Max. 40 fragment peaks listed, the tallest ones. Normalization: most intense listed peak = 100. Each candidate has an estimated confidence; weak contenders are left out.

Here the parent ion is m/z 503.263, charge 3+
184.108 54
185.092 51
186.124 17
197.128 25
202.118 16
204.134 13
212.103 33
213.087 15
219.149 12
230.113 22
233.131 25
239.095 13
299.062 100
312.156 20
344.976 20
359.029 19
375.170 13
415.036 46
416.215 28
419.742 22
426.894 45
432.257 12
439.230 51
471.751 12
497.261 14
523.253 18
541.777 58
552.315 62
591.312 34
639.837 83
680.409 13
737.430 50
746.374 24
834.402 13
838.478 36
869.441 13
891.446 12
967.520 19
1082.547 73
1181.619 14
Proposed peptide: QTPVDETGKLYTR 0.99
Modified residues: none | Theoretical neutral mass: 1506.7678 Da | Explained intensity: 63% | Backbone bonds with an ion: 9 of 12 | Protein: prolyl oligopeptidase (CT1301, Q8KCV9) | Protein positions: 87-99 | Measured neutral mass: 1506.767 Da
Labelled peaks:
m/z 439.230: y3+
m/z 552.315: y4+
m/z 680.409: y5+
m/z 737.430: y6+
m/z 838.478: y7+
m/z 419.742: y7++
m/z 967.520: y8+
m/z 1082.547: y9+
m/z 541.777: y9++
m/z 1181.619: y10+
m/z 591.312: y10++
m/z 639.837: y11++
m/z 426.894: y11+++
m/z 230.113: b2+
m/z 212.103: b2-H2O+
m/z 213.087: b2-NH3+
m/z 523.253: b5-H2O+
m/z 202.118: a2+
m/z 497.261: precursor-H2O+++
m/z 186.124: internal GK
m/z 197.128: internal PV
m/z 312.156: internal PVD
m/z 416.215: internal ETGK

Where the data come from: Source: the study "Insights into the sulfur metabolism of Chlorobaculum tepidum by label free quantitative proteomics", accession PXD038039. The biological material was derived from Chlorobaculum tepidum TLS. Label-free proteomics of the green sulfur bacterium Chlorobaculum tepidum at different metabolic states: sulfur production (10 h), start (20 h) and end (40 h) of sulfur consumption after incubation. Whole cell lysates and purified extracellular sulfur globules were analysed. Digestion of the proteins employed trypsin. Spectra were acquired by HCD fragmentation.